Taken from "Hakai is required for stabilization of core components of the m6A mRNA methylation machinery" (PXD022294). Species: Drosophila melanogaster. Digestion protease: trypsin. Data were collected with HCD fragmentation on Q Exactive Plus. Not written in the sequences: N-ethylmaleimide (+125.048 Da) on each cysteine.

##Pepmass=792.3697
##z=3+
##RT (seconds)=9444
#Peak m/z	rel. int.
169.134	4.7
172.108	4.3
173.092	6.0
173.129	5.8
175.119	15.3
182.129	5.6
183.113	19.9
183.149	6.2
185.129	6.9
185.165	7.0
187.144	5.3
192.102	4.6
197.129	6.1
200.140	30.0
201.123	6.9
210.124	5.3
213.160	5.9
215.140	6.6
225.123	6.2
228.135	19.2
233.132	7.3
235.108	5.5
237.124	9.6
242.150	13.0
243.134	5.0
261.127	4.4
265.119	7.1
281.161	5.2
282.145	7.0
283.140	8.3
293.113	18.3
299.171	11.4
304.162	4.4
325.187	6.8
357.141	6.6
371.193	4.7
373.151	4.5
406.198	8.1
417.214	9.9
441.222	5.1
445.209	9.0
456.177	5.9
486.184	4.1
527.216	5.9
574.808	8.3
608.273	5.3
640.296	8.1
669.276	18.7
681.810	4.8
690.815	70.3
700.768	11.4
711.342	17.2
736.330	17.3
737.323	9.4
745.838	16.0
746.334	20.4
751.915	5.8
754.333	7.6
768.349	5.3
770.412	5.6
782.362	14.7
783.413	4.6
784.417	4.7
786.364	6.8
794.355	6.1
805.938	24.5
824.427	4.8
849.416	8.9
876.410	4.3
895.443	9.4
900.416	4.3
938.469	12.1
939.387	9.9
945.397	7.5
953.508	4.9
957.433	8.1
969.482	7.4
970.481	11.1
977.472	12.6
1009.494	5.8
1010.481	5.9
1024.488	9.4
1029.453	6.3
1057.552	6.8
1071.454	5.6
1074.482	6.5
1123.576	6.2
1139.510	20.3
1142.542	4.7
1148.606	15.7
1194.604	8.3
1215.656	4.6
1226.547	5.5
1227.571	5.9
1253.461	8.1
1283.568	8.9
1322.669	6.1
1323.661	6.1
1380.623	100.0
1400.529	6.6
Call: QVAYYELQPGSDELICHER (almost certain, 99%)
Modifications: only the fixed ones; Formula: C104H155N27O35S; Calculated monoisotopic mass: 2374.0900 Da; Matched intensity: 59%; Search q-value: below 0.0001; Neutral mass: 2374.087 Da
Ion assignments: 175.119 [y_1], 200.140 [a_2], 210.124 [b_2-H2O], 215.140 [int(EL-CO)], 225.123 [int(EL-H2O)], 228.135 [b_2], 235.108 [int(AY)], 242.150 [int(LQ)], 243.134 [int(EL)], 265.119 [int(YE-CO)], 281.161 [b_3-H2O], 282.145 [b_3-NH3], 283.140 [int(QPG)], 293.113 [int(YE)], 299.171 [b_3], 304.162 [y_2], 357.141 [int(PGSD)], 371.193 [int(ELQ)], 406.198 [int(YEL)], 441.222 [y_3], 445.209 [b_4-NH3], 456.177 [int(YYE)], 486.184 [int(PGSDE)], 527.216 [int(AYYE)], 608.273 [b_5-NH3], 669.276 [y_4], 681.810 [y_11-H2O(2+)], 690.815 [y_11(2+)], 736.330 [b_6-H2O], 745.838 [y_12-H2O(2+)], 746.334 [y_12-NH3(2+)], 754.333 [b_6], 782.362 [y_5], 786.364 [p-H2O(3+)], 849.416 [b_7-H2O], 895.443 [y_6], 957.433 [y_15(2+)], 977.472 [b_8-H2O], 1024.488 [y_7], 1074.482 [y_17(2+)], 1139.510 [y_8], 1226.547 [y_9], 1283.568 [y_10], 1380.623 [y_11]